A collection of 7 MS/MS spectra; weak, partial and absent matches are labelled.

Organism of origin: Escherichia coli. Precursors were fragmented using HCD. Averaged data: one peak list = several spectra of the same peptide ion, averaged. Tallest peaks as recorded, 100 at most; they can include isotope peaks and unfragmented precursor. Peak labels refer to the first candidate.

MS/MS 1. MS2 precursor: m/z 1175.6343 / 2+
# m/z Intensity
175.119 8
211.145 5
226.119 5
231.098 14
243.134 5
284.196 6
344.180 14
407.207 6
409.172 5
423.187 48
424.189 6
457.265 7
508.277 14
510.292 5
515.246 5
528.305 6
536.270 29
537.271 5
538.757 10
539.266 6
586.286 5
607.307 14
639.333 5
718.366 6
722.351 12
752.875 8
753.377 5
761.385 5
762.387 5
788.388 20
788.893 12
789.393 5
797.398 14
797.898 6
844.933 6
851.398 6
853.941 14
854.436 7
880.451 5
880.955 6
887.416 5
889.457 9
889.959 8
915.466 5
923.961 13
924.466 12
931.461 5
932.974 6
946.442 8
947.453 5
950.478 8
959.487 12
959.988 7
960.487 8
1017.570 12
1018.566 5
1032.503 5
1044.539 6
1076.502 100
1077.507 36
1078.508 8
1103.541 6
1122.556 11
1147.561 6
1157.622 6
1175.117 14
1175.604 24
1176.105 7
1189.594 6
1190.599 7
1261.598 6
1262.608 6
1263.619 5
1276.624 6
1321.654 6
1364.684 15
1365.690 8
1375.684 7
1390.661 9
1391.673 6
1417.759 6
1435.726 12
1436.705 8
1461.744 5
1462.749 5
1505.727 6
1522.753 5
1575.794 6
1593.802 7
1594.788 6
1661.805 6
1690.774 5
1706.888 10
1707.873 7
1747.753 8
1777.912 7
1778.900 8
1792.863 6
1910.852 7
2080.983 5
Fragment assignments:
788.388	b17-H2O^2
1364.684	b14
797.398	b17^2
344.180	b3
231.098	b2
853.941	b18^2
923.961	b20-H2O^2
959.487	b21-H2O^2
924.466	b20-H2O^2 M+1
788.893	b17-H2O^2 M+1
1435.726	b15
1706.888	b18
889.457	b19^2
889.959	b19^2 M+1
1365.690	b14 M+1
752.875	b16-H2O^2
960.487	b21-H2O^2 M+2
1778.900	b19 M+1
1593.802	b17
457.265	b4
1707.873	b18 M+1
959.988	b21-H2O^2 M+1
1777.912	b19
1190.599	b12-H2O
854.436	b18^2 M+1
718.366	b15^2
1505.727	b16-NH3
880.955	b19-NH3^2
932.974	b20^2
528.305	b5
1594.788	b17 M+1
1575.794	b17-H2O
284.196	y3-H2O
844.933	b18-H2O^2
797.898	b17^2 M+1
639.333	b6-H2O
753.377	b16-H2O^2 M+1
1522.753	b16
510.292	b5-H2O
789.393	b17-H2O^2 M+2
880.451	b19-H2O^2
Best hit: TEIIAETGAGQHGVASALASALLGL
Confidence: near certain
Backbone bonds with an ion: 11 of 24 | Organism: Escherichia coli

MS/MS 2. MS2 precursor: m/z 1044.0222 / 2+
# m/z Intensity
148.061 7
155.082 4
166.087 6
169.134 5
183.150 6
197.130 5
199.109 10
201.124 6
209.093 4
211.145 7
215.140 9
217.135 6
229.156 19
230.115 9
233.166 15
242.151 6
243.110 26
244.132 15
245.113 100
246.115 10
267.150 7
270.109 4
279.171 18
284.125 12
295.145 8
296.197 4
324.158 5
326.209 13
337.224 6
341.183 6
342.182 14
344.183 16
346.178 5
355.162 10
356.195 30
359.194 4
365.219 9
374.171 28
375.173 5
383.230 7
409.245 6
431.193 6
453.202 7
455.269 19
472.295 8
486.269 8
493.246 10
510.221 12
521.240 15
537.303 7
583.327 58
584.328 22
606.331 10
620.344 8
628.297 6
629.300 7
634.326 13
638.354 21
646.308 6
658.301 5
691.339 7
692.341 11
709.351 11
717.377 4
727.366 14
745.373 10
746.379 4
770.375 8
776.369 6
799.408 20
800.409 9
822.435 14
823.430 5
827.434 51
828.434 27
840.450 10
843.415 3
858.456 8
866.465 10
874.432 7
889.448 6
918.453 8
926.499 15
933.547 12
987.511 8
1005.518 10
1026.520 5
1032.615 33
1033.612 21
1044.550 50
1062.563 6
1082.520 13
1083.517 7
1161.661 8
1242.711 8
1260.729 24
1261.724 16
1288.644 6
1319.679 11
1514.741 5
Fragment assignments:
799.408	y6
279.171	y2
727.366	b8-H2O
1082.520	y9
745.373	b8
840.450	b9-H2O
1005.518	b10
800.409	y6 M+1
858.456	b9
987.511	b10-H2O
1083.517	y9 M+1
628.297	b7-H2O
341.183	b4-H2O
1288.644	b13
166.087	y1
646.308	b7
1062.563	b11
1514.741	b15
359.194	b4
746.379	b8 M+1
717.377	a8
Best hit: STGIADTVLFGPEPEFFLF
Confidence: very likely
Backbone bonds with an ion: 10 of 18 | Organism: Escherichia coli

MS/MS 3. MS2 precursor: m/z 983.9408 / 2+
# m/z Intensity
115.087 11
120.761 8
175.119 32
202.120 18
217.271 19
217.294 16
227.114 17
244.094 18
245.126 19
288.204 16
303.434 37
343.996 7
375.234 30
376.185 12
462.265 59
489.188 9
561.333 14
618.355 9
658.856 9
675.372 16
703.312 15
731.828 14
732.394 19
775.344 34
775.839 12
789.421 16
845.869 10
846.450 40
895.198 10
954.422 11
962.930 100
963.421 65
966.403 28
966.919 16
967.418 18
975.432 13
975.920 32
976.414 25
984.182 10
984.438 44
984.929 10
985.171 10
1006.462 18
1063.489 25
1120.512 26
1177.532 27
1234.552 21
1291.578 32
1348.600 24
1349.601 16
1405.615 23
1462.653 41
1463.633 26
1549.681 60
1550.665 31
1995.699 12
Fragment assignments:
1549.681	y20
462.265	y4
1462.653	y19
846.450	y10
775.344	y20^2
1291.578	y16
175.119	y1
1550.665	y20 M+1
375.234	y3
1177.532	y14
1463.633	y19 M+1
1120.512	y13
1063.489	y12
1348.600	y17
1405.615	y18
1234.552	y15
732.394	y8
1006.462	y11
244.094	b3-H2O
1349.601	y17 M+1
675.372	y7
789.421	y9
288.204	y2
703.312	y18^2
561.333	y5
731.828	y19^2
975.432	prec-NH3^2
775.839	y20^2 M+1
618.355	y6
Best hit: SSSRSGGGGGGGGC(+57.02)GGGGGVSSLR
Confidence: near certain
Backbone bonds with an ion: 20 of 23

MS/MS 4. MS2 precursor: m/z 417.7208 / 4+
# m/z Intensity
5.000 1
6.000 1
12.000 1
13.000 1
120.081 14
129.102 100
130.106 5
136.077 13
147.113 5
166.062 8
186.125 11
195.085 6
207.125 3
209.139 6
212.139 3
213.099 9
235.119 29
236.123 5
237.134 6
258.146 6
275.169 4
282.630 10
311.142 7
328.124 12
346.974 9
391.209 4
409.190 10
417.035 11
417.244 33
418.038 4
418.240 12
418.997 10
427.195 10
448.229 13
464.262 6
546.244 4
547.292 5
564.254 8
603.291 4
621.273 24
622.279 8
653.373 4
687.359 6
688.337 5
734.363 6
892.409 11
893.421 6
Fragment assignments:
621.273	y6
448.229	int(PHVN)
328.124	y3
427.195	y4
282.630	y5^2
213.099	y2
564.254	y5
622.279	y6 M+1
311.142	y6^2
734.363	y7
195.085	y2-H2O
464.262	b4
258.146	int(VGT)
547.292	int(PHVNV)
546.244	y5-H2O
212.139	b2-H2O
Best hit: TKPHVNVGTIGHVDHG
Confidence: near certain
Backbone bonds with an ion: 7 of 15

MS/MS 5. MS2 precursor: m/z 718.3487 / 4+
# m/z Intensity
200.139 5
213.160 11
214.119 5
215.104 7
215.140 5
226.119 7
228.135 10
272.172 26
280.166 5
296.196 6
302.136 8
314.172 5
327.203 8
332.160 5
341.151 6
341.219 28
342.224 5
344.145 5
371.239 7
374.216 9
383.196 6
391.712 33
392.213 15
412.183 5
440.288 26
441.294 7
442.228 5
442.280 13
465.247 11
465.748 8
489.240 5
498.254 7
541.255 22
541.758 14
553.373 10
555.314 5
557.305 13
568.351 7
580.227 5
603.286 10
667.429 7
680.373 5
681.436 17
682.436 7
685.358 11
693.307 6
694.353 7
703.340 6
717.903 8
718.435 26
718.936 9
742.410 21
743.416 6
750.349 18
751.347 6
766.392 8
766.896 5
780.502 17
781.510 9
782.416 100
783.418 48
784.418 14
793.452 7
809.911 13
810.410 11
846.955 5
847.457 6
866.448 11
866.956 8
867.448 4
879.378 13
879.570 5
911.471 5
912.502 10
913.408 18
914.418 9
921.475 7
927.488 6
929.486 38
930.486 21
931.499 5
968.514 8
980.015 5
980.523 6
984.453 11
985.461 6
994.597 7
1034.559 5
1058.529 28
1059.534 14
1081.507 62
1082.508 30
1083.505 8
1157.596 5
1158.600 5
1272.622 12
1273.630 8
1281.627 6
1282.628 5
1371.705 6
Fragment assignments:
879.378	b8
374.216	y3
302.136	b3
693.307	b6
489.240	y4
580.227	b5
Best hit: TAEDYLGEPVTEAVITVPAYFN(+0.98)DAQR
Confidence: very likely
Backbone bonds with an ion: 6 of 25 | Organism: Escherichia coli

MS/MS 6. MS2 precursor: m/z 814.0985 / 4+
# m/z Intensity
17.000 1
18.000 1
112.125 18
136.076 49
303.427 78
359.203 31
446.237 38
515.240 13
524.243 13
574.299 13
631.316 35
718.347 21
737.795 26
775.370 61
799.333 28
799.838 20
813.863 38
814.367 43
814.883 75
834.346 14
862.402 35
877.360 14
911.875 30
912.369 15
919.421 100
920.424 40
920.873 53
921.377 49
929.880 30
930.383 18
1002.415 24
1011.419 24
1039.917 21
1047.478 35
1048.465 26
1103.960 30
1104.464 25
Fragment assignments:
919.421	y10
775.370	y8
920.873	b20-H2O^2
136.076	Y immonium
921.377	b20-H2O^2 M+1
920.424	y10 M+1
446.237	y4
631.316	y6
862.402	y9
1047.478	y11
359.203	y3
1103.960	b23^2
929.880	b20^2
799.333	b17^2
1048.465	y11 M+1
1104.464	b23^2 M+1
1002.415	b21-H2O^2
1011.419	b21^2
718.347	y7
1039.917	b22^2
799.838	b17^2 M+1
930.383	b20^2 M+1
877.360	b19-H2O^2
515.240	y11-H2O^2
574.299	y5
524.243	y11^2
Best hit: STGQSSSHGQHGSGSSQSSSYGQQGSGSGQSPSR
Confidence: very likely
Backbone bonds with an ion: 13 of 33

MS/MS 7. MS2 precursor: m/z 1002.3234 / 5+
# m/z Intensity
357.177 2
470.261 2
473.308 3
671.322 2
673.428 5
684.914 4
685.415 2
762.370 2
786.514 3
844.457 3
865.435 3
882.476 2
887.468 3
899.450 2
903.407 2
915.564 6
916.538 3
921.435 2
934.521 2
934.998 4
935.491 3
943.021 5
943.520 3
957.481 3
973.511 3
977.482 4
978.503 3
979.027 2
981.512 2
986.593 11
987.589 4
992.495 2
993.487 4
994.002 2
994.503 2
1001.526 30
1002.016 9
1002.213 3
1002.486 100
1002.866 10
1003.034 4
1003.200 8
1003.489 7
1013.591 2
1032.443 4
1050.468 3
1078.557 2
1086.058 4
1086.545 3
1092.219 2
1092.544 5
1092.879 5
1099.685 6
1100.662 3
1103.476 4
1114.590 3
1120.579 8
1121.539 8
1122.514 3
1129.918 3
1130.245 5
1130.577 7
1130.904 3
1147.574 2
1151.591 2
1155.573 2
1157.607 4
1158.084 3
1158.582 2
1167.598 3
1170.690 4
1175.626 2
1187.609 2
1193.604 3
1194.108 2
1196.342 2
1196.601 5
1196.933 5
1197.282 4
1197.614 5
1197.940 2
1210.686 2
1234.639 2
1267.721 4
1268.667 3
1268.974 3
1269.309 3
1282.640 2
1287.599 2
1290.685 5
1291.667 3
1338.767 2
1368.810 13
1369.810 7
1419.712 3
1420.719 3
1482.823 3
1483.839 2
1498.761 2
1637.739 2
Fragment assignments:
1368.810	y13
986.593	y9
1369.810	y13 M+1
915.564	y8
1099.685	y10
673.428	y6
943.021	y18^2
684.914	y13^2
987.589	y9 M+1
1157.607	b22-NH3^2
1086.058	b20-H2O^2
1170.690	y11
943.520	y18^2 M+1
1158.084	y22-H2O^2
473.308	y4
1482.823	y14
1086.545	b20-NH3^2
786.514	y7
1483.839	y14 M+1
994.503	b18^2 M+1
1158.582	y22-H2O^2 M+1
1155.573	y33^3
685.415	y13^2 M+1
994.002	b18^2
934.521	y18-NH3^2
Best hit: TMLLTGTDNIRDVIAFPKTTAAAC(+57.02)LM(+15.99)TEAPSFANPTALAELSIQVVK
Confidence: likely
Other candidates: TM(+15.99)LLTGTDNIRDVIAFPKTTAAAC(+57.02)LMTEAPSFANPTALAELSIQVVK [long shot]
Too few site-determining ions to place the modification firmly.
Organism: Escherichia coli